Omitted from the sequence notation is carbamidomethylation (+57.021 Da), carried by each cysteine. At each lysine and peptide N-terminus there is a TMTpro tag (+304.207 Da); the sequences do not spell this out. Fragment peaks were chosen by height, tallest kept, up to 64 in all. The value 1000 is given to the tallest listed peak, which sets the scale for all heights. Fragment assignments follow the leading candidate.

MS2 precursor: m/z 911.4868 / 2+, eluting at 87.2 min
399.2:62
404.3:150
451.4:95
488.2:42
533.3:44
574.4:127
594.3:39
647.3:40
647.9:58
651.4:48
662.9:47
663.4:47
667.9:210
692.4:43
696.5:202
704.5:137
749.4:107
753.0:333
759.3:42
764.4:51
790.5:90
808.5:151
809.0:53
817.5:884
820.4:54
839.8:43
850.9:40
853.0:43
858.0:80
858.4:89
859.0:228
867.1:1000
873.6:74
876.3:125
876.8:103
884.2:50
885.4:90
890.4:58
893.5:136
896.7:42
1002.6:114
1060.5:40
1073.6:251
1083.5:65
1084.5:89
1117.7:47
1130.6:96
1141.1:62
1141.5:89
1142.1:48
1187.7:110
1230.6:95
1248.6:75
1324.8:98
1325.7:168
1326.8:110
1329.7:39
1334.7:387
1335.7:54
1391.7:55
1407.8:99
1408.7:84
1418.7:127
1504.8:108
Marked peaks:
  404.3 b1
  488.2 y5
  574.4 b3
  692.4 y7
  749.4 y8
  820.4 y9
  873.6 b6
  1002.6 b7
  1073.6 b8
  1130.6 b9
  1187.7 b10
  1230.6 y13-H2O
  1248.6 y13
  1334.7 b11
  1335.7 b11 13C
  1391.7 b12
  1418.7 y15
  1504.8 b13
Matches:
- VGIGQNEAGGFGLEVA | 99%
Chemical formula: C74[13C]7H129N19[15N]2O26; Error: -0.1 ppm; Cleavages seen: 10 of 15; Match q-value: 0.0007; Taxon: Streptomyces formicae; Neutral mass: 1820.959 Da

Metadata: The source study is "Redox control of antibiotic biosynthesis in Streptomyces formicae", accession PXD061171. The sample under study is from Streptomyces formicae. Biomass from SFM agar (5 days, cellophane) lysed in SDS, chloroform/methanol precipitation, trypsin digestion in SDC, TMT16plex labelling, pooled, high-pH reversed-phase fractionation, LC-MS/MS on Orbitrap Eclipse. Sample details: material: whole-cell biomass; medium: SFM agar; time: 5 days growth. For digestion, trypsin was used. These are CID spectra acquired on Orbitrap Eclipse. Fragment tolerance: 0.5 m/z.